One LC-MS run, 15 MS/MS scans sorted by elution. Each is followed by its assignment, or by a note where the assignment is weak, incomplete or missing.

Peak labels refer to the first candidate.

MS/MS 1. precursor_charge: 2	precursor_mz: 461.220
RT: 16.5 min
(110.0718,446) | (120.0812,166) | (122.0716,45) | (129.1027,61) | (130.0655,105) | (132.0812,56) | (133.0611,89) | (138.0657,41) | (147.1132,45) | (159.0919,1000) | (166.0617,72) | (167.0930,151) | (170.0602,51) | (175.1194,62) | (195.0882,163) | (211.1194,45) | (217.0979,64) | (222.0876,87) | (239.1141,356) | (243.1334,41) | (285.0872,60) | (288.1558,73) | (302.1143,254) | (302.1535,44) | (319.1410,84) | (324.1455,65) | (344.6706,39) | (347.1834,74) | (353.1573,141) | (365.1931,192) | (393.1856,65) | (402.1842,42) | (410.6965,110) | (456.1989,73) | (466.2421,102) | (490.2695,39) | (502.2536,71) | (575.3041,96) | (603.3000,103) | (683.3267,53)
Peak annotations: 110.0718 imm(H), 133.0611 y1, 159.0919 imm(W), 211.1194 a2, 239.1141 b2, 302.1143 y2-NH3, 302.1535 b5²⁺, 319.1410 y2, 324.1455 int HW, 353.1573 b3, 365.1931 int HNL, 402.1842 y6-NH3²⁺, 410.6965 y6²⁺, 456.1989 y3, 466.2421 b4, 502.2536 int HNLH, 575.3041 a5, 603.3000 b5, 683.3267 y5
Likeliest peptide: THNLHWN (99%)
Modifications: none
Calculated mass: 920.4253 Da
Stretches of unproven order: none

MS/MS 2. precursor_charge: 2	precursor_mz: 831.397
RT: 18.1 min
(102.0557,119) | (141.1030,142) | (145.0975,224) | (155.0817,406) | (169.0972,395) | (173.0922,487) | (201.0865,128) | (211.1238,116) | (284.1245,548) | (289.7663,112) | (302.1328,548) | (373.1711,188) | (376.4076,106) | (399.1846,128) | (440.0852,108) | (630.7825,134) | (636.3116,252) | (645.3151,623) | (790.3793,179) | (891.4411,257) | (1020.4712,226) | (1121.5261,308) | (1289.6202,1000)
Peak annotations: 102.0557 imm(E), 141.1030 int AP-CO, 145.0975 a2, 155.0817 b2-H2O, 169.0972 int AP, 173.0922 b2, 201.0865 int EA, 284.1245 b3-H2O, 302.1328 b3, 373.1711 b4, 399.1846 int TEAP, 636.3116 y13-H2O²⁺, 645.3151 y13²⁺, 790.3793 y8, 891.4411 y9, 1020.4712 y10, 1121.5261 y11, 1289.6202 y13
Likeliest peptide: ATEAPATETTEAAAEAK (90%)
Modifications: none
Calculated mass: 1660.7792 Da
Stretches of unproven order: A1-T2, P5-A6, T10-K17

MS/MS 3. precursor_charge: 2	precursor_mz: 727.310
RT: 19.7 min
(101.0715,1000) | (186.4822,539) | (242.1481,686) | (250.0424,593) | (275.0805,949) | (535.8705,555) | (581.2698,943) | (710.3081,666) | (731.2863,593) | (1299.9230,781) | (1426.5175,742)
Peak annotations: 101.0715 imm(Q), 275.0805 b2, 581.2698 y5, 710.3081 y6
Likeliest peptide: NC(+57.02)QINNESGFDR (75%) / something else (25%)

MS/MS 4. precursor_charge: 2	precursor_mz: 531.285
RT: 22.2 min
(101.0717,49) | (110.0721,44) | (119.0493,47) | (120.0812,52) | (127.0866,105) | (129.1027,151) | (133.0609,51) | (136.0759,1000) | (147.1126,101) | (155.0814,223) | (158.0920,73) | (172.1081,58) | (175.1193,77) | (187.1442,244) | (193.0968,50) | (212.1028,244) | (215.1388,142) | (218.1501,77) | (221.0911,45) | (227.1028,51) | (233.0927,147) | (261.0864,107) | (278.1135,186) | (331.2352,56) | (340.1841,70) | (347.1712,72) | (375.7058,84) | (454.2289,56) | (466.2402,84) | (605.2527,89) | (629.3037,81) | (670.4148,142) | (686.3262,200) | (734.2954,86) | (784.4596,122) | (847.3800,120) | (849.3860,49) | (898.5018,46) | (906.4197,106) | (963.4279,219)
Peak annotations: 129.1027 y1-H2O, 136.0759 imm(Y), 147.1126 y1, 218.1501 y2, 261.0864 b2-NH3, 278.1135 b2, 331.2352 y3, 454.2289 int NPEI, 670.4148 y6, 784.4596 y7, 898.5018 y8
Likeliest peptide: YNNPEIIAK (99%)
Modifications: none
Calculated mass: 1060.5553 Da
Stretches of unproven order: P4-I6

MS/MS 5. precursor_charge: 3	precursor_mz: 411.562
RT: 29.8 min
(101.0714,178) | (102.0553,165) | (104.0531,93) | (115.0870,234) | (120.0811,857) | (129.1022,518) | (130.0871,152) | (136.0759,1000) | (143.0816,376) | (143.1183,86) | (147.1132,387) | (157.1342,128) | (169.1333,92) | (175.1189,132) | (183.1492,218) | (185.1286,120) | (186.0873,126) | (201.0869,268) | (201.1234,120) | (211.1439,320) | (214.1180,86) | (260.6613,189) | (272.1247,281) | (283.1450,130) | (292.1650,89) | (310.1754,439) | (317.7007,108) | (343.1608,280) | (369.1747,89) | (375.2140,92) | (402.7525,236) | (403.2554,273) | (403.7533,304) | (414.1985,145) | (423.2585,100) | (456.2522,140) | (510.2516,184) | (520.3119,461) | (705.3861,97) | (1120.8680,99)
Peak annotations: 101.0714 imm(Q), 102.0553 imm(E), 115.0870 a2, 129.1022 y1-H2O, 130.0871 y1-NH3, 136.0759 imm(Y), 143.0816 b2, 147.1132 y1, 157.1342 int AL-CO, 183.1492 int PL-CO, 185.1286 int AL, 186.0873 int GQ, 201.0869 int AE, 211.1439 int PL, 214.1180 b3, 260.6613 y4²⁺, 272.1247 int AAE, 292.1650 y2-H2O, 310.1754 y2, 343.1608 b4, 414.1985 b5, 423.2585 y3, 520.3119 y4, 705.3861 y6
Likeliest peptide: AAAEALGQPLYK with an M+1 precursor (99%)
Modifications: none
Calculated mass: 1230.6608 Da
Stretches of unproven order: G7-Q8

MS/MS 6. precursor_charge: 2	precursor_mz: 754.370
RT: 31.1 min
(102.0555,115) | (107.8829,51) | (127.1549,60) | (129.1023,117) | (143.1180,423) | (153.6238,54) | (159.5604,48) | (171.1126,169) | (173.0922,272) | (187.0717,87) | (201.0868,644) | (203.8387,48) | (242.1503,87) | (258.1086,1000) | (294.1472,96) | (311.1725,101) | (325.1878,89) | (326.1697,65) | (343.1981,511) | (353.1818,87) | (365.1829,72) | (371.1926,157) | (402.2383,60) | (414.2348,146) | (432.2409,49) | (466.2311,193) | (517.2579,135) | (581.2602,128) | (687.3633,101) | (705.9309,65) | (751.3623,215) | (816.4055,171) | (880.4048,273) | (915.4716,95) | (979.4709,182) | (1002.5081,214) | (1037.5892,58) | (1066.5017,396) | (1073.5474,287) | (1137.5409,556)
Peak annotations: 102.0555 imm(E), 129.1023 y1-H2O, 143.1180 int GI-CO, 171.1126 int GI, 173.0922 a2, 187.0717 int EG, 201.0868 b2, 242.1503 int GIA, 258.1086 b3, 294.1472 y2, 343.1981 a4, 353.1818 b4-H2O, 365.1829 y3, 371.1926 b4, 466.2311 y4, 517.2579 y5-CH4SO, 581.2602 y5, 687.3633 y7-CH4SO, 751.3623 y7, 816.4055 y8-CH4SO, 880.4048 y8, 915.4716 y9-CH4SO, 979.4709 y9, 1002.5081 y10-CH4SO, 1066.5017 y10, 1073.5474 y11-CH4SO, 1137.5409 y11
Likeliest peptide: AEGIASVEGIDTAM(+15.99)K (99%)
Modifications: oxidation on M14
Calculated mass: 1506.7236 Da
Stretches of unproven order: A1-E2, G9-I10, M14-K15

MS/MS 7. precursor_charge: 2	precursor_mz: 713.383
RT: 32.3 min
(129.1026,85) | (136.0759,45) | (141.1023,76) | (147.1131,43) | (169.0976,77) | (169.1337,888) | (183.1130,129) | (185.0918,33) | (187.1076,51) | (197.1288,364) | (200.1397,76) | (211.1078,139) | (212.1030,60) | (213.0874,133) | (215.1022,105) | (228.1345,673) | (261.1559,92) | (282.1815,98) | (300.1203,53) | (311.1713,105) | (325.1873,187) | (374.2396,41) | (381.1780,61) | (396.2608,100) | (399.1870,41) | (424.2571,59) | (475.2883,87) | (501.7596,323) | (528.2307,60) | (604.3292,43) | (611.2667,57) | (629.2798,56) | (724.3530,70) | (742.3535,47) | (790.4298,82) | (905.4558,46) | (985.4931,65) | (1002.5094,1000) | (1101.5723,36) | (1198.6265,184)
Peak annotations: 129.1026 y1-H2O, 147.1131 y1, 169.0976 int SV-H2O, 169.1337 int PV-CO, 185.0918 int PD-CO, 187.1076 int SV, 197.1288 int PV, 200.1397 a2, 211.1078 b2-NH3, 212.1030 int NP, 213.0874 int PD, 228.1345 b2, 261.1559 y2, 300.1203 int PDS, 311.1713 int NPV, 325.1873 b3, 374.2396 y3, 396.2608 a4, 399.1870 int VPDS, 424.2571 b4, 475.2883 y4, 501.7596 y9²⁺, 528.2307 int PDSVE, 604.3292 y5, 629.2798 int PDSVET, 790.4298 y7, 905.4558 y8, 985.4931 y9-NH3, 1002.5094 y9, 1101.5723 y10, 1198.6265 y11
Likeliest peptide: LNPVPDSVETLNK (99%)
Modifications: none
Calculated mass: 1424.7511 Da
Stretches of unproven order: L1-N2, S7-V8

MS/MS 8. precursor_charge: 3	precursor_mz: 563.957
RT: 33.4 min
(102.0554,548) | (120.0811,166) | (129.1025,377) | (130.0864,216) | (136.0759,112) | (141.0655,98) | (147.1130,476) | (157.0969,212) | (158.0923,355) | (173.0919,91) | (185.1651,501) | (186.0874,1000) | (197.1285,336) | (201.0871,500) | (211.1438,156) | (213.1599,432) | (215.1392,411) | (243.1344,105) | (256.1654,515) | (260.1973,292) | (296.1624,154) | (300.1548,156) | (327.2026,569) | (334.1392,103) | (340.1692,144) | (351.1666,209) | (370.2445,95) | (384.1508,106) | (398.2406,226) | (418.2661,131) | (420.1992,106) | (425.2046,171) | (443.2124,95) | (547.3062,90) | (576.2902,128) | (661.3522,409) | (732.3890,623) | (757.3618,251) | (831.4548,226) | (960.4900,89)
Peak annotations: no assignments
Likeliest peptide: unassigned

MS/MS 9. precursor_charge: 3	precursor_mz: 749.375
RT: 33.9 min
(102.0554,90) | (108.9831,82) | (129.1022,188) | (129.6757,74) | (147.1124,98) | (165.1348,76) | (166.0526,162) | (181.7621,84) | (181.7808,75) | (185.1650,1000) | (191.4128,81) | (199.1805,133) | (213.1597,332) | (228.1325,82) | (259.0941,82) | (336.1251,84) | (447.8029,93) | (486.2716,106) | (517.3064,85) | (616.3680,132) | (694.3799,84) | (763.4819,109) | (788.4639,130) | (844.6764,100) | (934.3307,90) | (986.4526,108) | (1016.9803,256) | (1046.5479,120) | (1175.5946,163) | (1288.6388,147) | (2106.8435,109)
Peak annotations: 102.0554 imm(E), 129.1022 y1-H2O, 147.1124 y1, 185.1650 a2, 213.1597 b2, 228.1325 int VQ, 259.0941 int EE, 517.3064 y4, 616.3680 y5, 694.3799 y12²⁺, 788.4639 y7, 1016.9803 y18²⁺, 1046.5479 y9, 1175.5946 y10
Likeliest peptide: LVTDNGEEVIEEEATVQNKK with an M+1 precursor (55%) / LVTDN(+0.98)GEEVIEEEATVQNKK (35%)
The extra dalton could be deamidation or an isotope peak.

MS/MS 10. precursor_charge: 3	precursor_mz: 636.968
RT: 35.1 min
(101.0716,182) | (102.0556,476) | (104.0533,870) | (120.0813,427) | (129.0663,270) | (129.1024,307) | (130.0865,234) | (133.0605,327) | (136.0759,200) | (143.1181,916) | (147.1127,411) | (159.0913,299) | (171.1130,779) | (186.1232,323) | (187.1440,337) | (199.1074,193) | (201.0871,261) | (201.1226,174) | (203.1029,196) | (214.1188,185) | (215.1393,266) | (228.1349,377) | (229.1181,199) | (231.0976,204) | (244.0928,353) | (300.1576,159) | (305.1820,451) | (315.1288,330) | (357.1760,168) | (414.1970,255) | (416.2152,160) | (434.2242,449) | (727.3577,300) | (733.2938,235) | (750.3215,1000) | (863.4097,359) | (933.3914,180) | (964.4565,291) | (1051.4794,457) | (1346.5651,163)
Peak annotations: 101.0716 int AG-CO, 102.0556 imm(E), 104.0533 imm(M), 129.0663 int AG, 129.1024 y1-H2O, 130.0865 y1-NH3, 143.1181 a2, 147.1127 y1, 171.1130 b2, 187.1440 int TL-CO, 201.0871 int AE, 201.1226 int DI-CO, 215.1393 int TL, 228.1349 b3, 229.1181 int DI, 244.0928 int GAD, 300.1576 int ADI, 305.1820 y3, 315.1288 int AGAD, 357.1760 int GADI, 414.1970 b5, 416.2152 y4-H2O, 434.2242 y4, 727.3577 b8, 733.2938 y7-NH3, 750.3215 y7, 863.4097 y8, 964.4565 y9, 1051.4794 y10
Likeliest peptide: VAGADIAEMSTLNSDEGTK (99%)
Modifications: none
Calculated mass: 1907.8782 Da
Stretches of unproven order: V1-A2, A4-D5, I6-E8, N13-D15, G17-T18

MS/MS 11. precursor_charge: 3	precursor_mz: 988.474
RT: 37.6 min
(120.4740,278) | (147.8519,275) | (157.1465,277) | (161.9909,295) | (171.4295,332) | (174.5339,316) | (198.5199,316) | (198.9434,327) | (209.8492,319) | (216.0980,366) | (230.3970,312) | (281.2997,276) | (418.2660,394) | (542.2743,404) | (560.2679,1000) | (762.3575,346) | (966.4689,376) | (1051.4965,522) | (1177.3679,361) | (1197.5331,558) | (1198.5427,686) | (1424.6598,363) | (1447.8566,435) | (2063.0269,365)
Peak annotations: 216.0980 b2, 560.2679 y5, 762.3575 y7, 966.4689 y9, 1051.4965 b10, 1197.5331 y12, 1198.5427 y12 isotope, 1424.6598 y14
Likeliest peptide: NTTVNHVGDITVGETNIGSSGFTTPSDNK with an M+1 precursor (90%)
Modifications: none
Calculated mass: 2961.3952 Da
Stretches of unproven order: N1-T2, T3-I10, T11-T15, N16-I17, G18-S20, G21-F22, P25-K29

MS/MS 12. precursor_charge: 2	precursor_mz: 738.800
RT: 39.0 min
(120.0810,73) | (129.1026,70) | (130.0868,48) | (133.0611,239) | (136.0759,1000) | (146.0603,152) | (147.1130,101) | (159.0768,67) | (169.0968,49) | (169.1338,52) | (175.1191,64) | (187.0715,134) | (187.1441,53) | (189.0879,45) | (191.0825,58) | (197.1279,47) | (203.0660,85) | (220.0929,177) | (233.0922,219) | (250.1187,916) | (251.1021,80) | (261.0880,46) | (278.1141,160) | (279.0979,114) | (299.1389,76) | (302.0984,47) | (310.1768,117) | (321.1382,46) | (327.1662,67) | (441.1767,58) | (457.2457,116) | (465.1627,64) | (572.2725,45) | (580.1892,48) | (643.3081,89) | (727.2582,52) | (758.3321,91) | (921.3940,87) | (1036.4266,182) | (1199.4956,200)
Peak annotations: 120.0810 imm(F), 129.1026 y1-H2O, 130.0868 y1-NH3, 136.0759 imm(Y), 147.1130 y1, 159.0768 int DA-CO, 187.0715 int DA, 250.1187 a2, 251.1021 int YD-CO, 261.0880 b2-NH3, 278.1141 b2, 279.0979 int YD, 302.0984 int DAD, 310.1768 y2, 441.1767 b3, 457.2457 y3, 465.1627 int DYDA, 572.2725 y4, 643.3081 y5, 758.3321 y6, 921.3940 y7, 1036.4266 y8, 1199.4956 y9
Likeliest peptide: NYYDYDADFYK (99%)
Modifications: none
Calculated mass: 1475.5881 Da
Stretches of unproven order: N1-Y2

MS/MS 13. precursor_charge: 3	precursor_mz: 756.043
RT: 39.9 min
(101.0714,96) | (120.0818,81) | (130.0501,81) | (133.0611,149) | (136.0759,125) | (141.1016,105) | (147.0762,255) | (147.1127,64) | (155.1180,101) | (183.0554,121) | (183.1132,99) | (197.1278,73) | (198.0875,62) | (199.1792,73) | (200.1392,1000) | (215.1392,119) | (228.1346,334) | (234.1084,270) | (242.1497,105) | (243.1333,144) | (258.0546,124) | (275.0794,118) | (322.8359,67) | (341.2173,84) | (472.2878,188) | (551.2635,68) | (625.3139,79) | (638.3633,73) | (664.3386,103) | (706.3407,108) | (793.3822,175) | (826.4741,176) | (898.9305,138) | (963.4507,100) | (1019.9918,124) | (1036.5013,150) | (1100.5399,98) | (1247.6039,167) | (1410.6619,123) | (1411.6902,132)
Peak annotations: no assignments
Likeliest peptide: no reliable match

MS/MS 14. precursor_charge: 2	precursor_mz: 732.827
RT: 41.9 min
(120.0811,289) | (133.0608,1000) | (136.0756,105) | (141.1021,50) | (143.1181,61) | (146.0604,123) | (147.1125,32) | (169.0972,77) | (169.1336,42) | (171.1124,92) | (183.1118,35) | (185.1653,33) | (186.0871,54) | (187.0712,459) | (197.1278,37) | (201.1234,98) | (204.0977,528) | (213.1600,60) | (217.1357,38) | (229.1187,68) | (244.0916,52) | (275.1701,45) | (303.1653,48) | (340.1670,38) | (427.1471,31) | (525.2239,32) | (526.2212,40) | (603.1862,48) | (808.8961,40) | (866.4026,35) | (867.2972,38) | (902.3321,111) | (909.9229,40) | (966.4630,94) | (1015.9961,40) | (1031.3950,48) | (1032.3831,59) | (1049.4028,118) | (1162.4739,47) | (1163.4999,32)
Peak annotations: 120.0811 imm(F), 133.0608 y1, 143.1181 int VA-CO, 171.1124 int VA, 185.1653 int LV-CO, 186.0871 y2-H2O, 187.0712 y2-NH3, 201.1234 a2, 204.0977 y2, 213.1600 int LV, 229.1187 b2, 244.0916 int NE, 303.1653 y3, 525.2239 b5-H2O, 526.2212 b5-NH3, 902.3321 b8, 1031.3950 b9-H2O, 1032.3831 b9-NH3, 1049.4028 b9, 1162.4739 b10
Likeliest peptide: EVANEEDDFLVAN (99%)
Modifications: none
Calculated mass: 1463.6416 Da
Stretches of unproven order: E1-V2, A3-D8

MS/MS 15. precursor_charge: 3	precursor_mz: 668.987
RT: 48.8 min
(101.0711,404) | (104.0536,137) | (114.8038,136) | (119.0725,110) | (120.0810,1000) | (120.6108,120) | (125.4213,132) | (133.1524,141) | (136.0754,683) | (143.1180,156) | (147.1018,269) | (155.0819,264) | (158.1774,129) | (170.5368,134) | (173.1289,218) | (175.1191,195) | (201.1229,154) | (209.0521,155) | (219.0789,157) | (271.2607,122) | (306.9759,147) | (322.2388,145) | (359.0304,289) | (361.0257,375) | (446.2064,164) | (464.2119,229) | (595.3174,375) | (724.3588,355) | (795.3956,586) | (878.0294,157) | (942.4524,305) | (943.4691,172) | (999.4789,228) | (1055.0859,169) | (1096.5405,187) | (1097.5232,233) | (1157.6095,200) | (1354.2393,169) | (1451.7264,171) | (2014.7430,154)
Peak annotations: 101.0711 imm(Q), 104.0536 imm(M), 120.0810 imm(F), 136.0754 imm(Y), 155.0819 int PG, 173.1289 int IS-CO, 175.1191 y1, 201.1229 int IS, 219.0789 int SM, 446.2064 b4-H2O, 464.2119 b4, 595.3174 y5, 724.3588 y6, 795.3956 y7, 942.4524 y8, 999.4789 y9, 1096.5405 y10
Likeliest peptide: YTQAISMNPGFAESYLGR (90%)
Modifications: none
Calculated mass: 2003.9411 Da
Stretches of unproven order: Y1-A4, I5-N8, S14-G17

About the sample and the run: Protease for the digest: trypsin. Spectra from Q Exactive HF, fragmentation method HCD.